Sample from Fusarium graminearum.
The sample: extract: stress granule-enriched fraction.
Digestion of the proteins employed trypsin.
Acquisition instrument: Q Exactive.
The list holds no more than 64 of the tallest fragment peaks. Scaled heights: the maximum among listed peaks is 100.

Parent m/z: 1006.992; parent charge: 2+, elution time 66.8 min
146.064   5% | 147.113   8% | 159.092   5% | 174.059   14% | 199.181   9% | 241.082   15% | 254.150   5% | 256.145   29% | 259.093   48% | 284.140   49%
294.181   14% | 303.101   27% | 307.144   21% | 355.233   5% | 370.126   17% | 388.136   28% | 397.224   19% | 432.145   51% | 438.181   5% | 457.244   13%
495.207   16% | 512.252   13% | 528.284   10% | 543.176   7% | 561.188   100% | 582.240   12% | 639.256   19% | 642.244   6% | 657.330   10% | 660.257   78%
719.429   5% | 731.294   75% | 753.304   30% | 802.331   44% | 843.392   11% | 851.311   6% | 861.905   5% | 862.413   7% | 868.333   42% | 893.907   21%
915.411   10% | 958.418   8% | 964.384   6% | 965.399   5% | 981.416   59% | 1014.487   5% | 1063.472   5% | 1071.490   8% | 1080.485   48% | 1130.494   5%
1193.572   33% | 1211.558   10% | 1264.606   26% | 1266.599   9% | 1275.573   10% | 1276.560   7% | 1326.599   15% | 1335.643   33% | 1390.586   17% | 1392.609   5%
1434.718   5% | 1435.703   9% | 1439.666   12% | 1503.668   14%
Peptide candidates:
1. LLPWLDGM(+15.99)LDADEAYFK 0.90
Modified residues: oxidation on M8; Monoisotopic mass: 2011.9601 Da; Intensity explained: 15%; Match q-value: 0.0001; Protein: Fructose-bisphosphate aldolase (FUG_LOCUS55383, A0A2H3FZY5); Protein's organism: Gibberella zeae
Ions assigned:
147.113 y1
159.092 imm W
199.181 a2
294.181 y2
457.244 y3
528.284 y4
657.330 y5
843.392 y7
861.905 y15-CH4SO²⁺
862.413 y15-CH4SO²⁺ isotope
893.907 y15²⁺
958.418 y8
1071.490 y9
1211.558 y11-CH4SO
1275.573 y11
1390.586 y12
1439.666 y13-CH4SO
1503.668 y13